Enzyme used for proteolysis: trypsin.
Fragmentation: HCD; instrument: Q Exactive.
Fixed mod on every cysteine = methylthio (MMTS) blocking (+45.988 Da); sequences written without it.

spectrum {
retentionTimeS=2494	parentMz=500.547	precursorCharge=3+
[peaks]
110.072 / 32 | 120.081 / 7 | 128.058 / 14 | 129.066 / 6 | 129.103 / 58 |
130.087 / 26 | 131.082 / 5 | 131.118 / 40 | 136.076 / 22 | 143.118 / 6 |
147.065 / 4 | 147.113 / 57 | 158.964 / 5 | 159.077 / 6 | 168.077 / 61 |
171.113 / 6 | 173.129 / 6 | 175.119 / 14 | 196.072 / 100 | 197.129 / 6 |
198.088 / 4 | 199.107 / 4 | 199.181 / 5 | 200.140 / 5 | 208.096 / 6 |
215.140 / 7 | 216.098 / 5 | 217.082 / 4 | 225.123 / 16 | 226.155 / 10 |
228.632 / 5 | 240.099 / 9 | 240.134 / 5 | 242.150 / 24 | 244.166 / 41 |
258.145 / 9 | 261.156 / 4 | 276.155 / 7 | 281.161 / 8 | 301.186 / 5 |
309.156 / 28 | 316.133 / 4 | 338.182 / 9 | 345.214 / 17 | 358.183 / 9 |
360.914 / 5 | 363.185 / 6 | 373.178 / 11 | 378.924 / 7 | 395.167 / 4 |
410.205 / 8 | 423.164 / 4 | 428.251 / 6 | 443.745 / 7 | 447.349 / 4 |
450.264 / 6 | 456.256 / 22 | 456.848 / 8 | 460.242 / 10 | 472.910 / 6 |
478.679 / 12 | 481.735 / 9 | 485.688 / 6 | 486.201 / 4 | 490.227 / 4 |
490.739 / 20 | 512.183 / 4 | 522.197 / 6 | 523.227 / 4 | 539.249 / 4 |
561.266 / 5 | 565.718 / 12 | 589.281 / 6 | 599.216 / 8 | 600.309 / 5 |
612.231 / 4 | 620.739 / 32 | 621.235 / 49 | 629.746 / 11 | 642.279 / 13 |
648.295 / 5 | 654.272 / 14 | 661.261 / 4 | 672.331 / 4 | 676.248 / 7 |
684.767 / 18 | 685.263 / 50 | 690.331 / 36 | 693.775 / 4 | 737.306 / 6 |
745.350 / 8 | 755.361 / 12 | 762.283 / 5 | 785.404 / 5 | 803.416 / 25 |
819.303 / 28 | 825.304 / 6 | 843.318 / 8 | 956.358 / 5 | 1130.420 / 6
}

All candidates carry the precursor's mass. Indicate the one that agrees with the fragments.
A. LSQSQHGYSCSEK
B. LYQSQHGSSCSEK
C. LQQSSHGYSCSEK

C
b and y ions matched: 10 for A, 7 for B and 15 for C.

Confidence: 0.99
Peak labels: imm H 110.072, y1-H2O 129.103, y1-NH3 130.087, imm Y 136.076, y1 147.113, b2-NH3 225.123, b2 242.150, y2-H2O 258.145, y2 276.155, y3 363.185, y8^2+ 478.679, y4 512.183, y9^2+ 522.197, y10^2+ 565.718, y5 599.216, y11-H2O^2+ 620.739, y11-NH3^2+ 621.235, y11^2+ 629.746, y12-H2O^2+ 684.767, y12-NH3^2+ 685.263, y12^2+ 693.775, y6 762.283, y7 819.303, y8 956.358, y10 1130.420